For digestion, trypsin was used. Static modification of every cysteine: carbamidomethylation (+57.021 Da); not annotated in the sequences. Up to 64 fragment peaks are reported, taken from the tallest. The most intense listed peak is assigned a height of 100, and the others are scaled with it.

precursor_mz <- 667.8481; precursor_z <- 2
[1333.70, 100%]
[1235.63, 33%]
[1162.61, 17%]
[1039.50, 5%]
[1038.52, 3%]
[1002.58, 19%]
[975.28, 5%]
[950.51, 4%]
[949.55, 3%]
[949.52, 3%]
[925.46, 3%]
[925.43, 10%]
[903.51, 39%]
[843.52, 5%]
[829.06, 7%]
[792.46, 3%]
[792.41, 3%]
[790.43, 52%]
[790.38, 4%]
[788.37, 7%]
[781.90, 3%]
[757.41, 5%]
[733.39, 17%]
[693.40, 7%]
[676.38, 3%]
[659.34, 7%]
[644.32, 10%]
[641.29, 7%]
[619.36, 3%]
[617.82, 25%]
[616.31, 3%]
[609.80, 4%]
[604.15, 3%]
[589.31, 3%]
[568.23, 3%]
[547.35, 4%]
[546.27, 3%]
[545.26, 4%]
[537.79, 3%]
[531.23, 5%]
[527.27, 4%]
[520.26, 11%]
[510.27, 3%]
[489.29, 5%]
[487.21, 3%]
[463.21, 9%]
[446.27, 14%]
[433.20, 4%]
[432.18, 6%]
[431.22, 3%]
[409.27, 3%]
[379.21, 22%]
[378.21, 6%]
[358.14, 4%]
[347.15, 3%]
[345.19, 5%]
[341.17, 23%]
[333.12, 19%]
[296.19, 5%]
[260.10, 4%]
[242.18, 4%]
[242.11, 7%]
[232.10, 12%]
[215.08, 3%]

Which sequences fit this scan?
TACVLGGMVWLK
Conf.: 99%

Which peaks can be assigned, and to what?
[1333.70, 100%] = ?
[1235.63, 33%] = ?
[1162.61, 17%] = y10
[1039.50, 5%] = ?
[1038.52, 3%] = ?
[1002.58, 19%] = y9
[975.28, 5%] = ?
[950.51, 4%] = ?
[949.55, 3%] = ?
[949.52, 3%] = ?
[925.46, 3%] = ?
[925.43, 10%] = ?
[903.51, 39%] = y8
[843.52, 5%] = ?
[829.06, 7%] = ?
[792.46, 3%] = ?
[792.41, 3%] = ?
[790.43, 52%] = y7
[790.38, 4%] = ?
[788.37, 7%] = ?
[781.90, 3%] = ?
[757.41, 5%] = ?
[733.39, 17%] = y6
[693.40, 7%] = ?
[676.38, 3%] = y5
[659.34, 7%] = prec-NH3 2+
[644.32, 10%] = ?
[641.29, 7%] = b7-H2O
[619.36, 3%] = ?
[617.82, 25%] = ?
[616.31, 3%] = ?
[609.80, 4%] = ?
[604.15, 3%] = ?
[589.31, 3%] = ?
[568.23, 3%] = ?
[547.35, 4%] = ?
[546.27, 3%] = ?
[545.26, 4%] = ?
[537.79, 3%] = ?
[531.23, 5%] = ?
[527.27, 4%] = b5-H2O
[520.26, 11%] = ?
[510.27, 3%] = ?
[489.29, 5%] = ?
[487.21, 3%] = ?
[463.21, 9%] = ?
[446.27, 14%] = y3
[433.20, 4%] = ?
[432.18, 6%] = b4
[431.22, 3%] = ?
[409.27, 3%] = ?
[379.21, 22%] = ?
[378.21, 6%] = ?
[358.14, 4%] = ?
[347.15, 3%] = ?
[345.19, 5%] = ?
[341.17, 23%] = ?
[333.12, 19%] = b3
[296.19, 5%] = ?
[260.10, 4%] = ?
[242.18, 4%] = ?
[242.11, 7%] = ?
[232.10, 12%] = ?
[215.08, 3%] = ?

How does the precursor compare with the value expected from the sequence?
m/z (calc) = 667.8516; error = -5.2 ppm.

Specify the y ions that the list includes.
y3, y5, y6, y7, y8, y9 and y10.

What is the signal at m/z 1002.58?
The peak at m/z 1002.58 comes from y9, that is, the last 9 residues (VLGGMVWLK), charge 1+.